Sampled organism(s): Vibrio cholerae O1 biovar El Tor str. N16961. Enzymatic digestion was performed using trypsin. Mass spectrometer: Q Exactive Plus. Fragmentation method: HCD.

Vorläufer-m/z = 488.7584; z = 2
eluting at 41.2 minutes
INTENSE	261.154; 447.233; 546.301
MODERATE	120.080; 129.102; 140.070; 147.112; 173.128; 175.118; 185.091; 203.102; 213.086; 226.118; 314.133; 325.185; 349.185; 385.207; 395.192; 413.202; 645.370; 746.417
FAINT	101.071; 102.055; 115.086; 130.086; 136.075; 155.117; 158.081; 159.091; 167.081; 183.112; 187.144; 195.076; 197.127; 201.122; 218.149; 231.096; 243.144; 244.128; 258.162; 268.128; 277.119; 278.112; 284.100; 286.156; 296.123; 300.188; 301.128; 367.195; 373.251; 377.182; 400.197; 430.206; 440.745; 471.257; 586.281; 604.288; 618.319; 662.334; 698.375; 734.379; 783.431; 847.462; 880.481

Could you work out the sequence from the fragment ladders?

Precursor (2+) at m/z 488.7584: neutral mass 975.502 Da.

y ions, from the C-terminus, starting at water plus a proton (19.018):
y1 147.112: +128.094 = K
y2 261.154: +114.042 = N
y3 447.233: +186.079 = W
y4 546.301: +99.068 = V
y5 645.370: +99.069 = V
y6 746.417: +101.047 = T
y7 847.462: +101.045 = T
Difference between MH+ and the last y ion: 129.05 = E

So the match is ETTVVWNK, and its mass works out to 975.503 Da.

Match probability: 0.99
Ion assignments: a1 (102.055), y1-H2O (129.102), y1-NH3 (130.086), y1 (147.112), immonium W (159.091), internal-TV-CO (173.128), internal-TV-H2O (183.112), internal-TV (201.122), a2 (203.102), b2-H2O (213.086), b2 (231.096), y2-H2O (243.144), y2-NH3 (244.128), y2 (261.154), internal-VW (286.156), internal-TVV (300.188), internal-WN (301.128), b3-H2O (314.133), internal-VWN (400.197), b4-H2O (413.202), y3-NH3 (430.206), y3 (447.233), y4 (546.301), y5 (645.370), y6 (746.417), y7 (847.462)